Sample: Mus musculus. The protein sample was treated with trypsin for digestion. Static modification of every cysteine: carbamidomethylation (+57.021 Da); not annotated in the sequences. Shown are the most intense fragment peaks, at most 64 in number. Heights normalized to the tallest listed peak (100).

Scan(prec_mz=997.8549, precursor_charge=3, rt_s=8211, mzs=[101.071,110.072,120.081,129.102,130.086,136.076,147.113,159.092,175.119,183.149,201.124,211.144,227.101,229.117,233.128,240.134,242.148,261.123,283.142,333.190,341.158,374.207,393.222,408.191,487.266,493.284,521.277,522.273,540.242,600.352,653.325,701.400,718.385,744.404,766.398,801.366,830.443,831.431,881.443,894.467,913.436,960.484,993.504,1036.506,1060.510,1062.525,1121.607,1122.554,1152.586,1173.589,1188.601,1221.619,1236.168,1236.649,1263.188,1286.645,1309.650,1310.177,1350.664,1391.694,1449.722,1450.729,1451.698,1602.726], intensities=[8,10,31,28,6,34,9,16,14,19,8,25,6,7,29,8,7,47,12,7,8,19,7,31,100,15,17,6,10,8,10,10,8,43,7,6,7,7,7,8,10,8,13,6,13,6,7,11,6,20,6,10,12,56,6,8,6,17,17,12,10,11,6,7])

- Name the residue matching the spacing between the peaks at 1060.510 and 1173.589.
  gap=113.079; residue=leucine or isoleucine (L/I); residue mass=113.084

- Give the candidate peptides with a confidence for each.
  IPYFPANQEILQKVEVEYETLPGWK
How sure: 99%

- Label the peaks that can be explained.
  y1 147.113 | y2 333.190 | y4 487.266 | y5 600.352 | y6 701.400 | y7 830.443 | y8 993.504 | y9 1122.554 | y10 1221.619 | y11 1350.664 | y12 1449.722 | b2 211.144 | b3 374.207 | b4 521.277 | b9 1060.510 | b10 1173.589 | y1-18 129.102 | y1-17 130.086 | a2 183.149 | a4 493.284 | internal-VE-28 201.124 | internal-VE 229.117 | internal-PY-28 233.128 | internal-LQ 242.148 | internal-PY 261.123 | internal-PAN 283.142 | internal-PGW 341.158 | internal-PYF 408.191 | internal-PANQE 540.242 | internal-PANQEI 653.325 | imm Q 101.071 | imm F 120.081 | imm Y 136.076 | imm W 159.092 | y12 iso1 1450.729